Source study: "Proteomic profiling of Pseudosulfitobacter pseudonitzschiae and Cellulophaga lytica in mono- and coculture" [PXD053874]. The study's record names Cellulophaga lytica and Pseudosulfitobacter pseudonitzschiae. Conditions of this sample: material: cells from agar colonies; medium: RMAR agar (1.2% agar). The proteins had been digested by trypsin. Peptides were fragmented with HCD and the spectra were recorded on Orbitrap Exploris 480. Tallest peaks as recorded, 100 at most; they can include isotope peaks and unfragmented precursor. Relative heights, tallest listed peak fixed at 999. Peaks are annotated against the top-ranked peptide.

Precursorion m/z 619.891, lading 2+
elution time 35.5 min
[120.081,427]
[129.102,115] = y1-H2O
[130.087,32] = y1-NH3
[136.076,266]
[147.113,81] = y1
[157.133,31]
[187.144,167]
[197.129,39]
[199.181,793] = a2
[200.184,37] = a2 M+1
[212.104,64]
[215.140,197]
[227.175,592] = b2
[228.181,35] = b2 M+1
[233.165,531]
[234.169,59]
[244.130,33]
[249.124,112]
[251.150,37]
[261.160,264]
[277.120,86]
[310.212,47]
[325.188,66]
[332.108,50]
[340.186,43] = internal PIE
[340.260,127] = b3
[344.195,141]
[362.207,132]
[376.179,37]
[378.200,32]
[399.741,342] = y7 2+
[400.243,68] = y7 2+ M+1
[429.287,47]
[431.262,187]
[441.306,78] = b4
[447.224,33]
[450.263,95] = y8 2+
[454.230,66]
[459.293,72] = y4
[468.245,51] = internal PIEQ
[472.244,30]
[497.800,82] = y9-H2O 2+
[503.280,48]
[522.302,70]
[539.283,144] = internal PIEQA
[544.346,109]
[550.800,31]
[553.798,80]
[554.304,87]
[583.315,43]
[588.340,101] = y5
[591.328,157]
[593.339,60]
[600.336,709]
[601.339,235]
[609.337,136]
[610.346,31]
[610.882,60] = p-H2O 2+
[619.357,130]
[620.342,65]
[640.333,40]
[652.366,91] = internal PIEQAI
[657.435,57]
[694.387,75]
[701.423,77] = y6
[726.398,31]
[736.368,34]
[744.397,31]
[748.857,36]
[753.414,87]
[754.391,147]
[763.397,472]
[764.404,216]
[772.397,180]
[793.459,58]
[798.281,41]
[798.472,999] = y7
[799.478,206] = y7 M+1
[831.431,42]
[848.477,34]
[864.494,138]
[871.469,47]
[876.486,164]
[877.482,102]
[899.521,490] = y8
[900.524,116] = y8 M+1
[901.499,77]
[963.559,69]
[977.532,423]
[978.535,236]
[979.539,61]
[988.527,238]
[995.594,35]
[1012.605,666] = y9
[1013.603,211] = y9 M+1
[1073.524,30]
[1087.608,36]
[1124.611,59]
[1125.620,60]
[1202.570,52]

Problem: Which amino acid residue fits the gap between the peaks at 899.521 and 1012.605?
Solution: The observed gap, 113.084, agrees with the residue mass of leucine or isoleucine (L/I), 113.084.

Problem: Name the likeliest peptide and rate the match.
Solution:
* LILTPIEQAIK (confident, 99%)
Probable co-eluting peptide: HLVTASYVSDELLGLNK (3+, m/z 620.34): b2 251.150, y4 431.262, b5 522.302, y5 544.346, b6 609.337, b7 772.397, b8 871.469, y8 901.499, y9 988.527, b10 1073.524, b11 1202.570